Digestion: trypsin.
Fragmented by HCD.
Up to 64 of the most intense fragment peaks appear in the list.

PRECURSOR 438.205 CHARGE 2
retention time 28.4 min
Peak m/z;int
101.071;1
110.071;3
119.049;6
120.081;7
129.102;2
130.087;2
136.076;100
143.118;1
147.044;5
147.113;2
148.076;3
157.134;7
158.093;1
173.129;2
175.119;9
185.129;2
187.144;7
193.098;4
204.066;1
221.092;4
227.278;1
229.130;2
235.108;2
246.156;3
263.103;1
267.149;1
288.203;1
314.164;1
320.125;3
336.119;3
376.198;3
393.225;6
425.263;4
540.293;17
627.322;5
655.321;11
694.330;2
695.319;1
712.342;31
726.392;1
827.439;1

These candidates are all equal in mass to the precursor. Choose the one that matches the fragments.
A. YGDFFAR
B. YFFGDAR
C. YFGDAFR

The answer is A. b and y ions matched to peaks: 8 for A, 3 for B and 3 for C.

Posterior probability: 99%
Peak assignments: 175.119 y1 | 246.156 y2 | 393.225 y3 | 540.293 y4 | 655.321 y5 | 712.342 y6 | 221.092 b2 | 336.119 b3 | 158.093 y1-NH3 | 229.130 y2-NH3 | 376.198 y3-NH3 | 694.330 y6-H2O | 695.319 y6-NH3 | 193.098 a2 | 235.108 internal DF-CO | 263.103 internal DF | 320.125 internal GDF | 120.081 imm. F | 136.076 imm. Y